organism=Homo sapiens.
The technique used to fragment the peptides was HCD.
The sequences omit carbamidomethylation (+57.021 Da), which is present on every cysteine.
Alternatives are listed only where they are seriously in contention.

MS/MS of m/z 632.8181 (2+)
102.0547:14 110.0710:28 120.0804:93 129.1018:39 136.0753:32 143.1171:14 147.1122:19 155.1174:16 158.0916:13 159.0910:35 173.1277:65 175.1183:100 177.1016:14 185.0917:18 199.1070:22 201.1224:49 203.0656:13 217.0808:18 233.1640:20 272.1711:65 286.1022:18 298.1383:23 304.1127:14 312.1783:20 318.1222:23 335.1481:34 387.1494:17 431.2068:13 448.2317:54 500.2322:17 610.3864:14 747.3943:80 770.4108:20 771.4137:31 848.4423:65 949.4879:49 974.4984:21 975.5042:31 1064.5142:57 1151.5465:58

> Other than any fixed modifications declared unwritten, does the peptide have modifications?
No modification to report.

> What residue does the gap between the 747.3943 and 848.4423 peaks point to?
Observed 101.0480, residue mass 101.0477, matched to threonine (T).

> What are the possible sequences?
LSDTTLWLCR (high)

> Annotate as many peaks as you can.
158.0916 (y1-NH3) | 159.0910 (immonium W) | 173.1277 (a2) | 175.1183 (y1) | 201.1224 (b2) | 203.0656 (internal SD) | 217.0808 (internal DT) | 286.1022 (internal SDT-H2O) | 298.1383 (b3-H2O) | 304.1127 (internal SDT) | 318.1222 (y2-NH3) | 335.1481 (y2) | 431.2068 (y3-NH3) | 448.2317 (y3) | 500.2322 (b5-H2O) | 747.3943 (y5) | 848.4423 (y6) | 949.4879 (y7) | 1064.5142 (y8) | 1151.5465 (y9)

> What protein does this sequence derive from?
Pyridoxal-dependent decarboxylase domain-containing protein 1 (PDXDC1, Q6P996), residues 118 to 127 (shared; other genes: 1).

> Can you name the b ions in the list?
b2.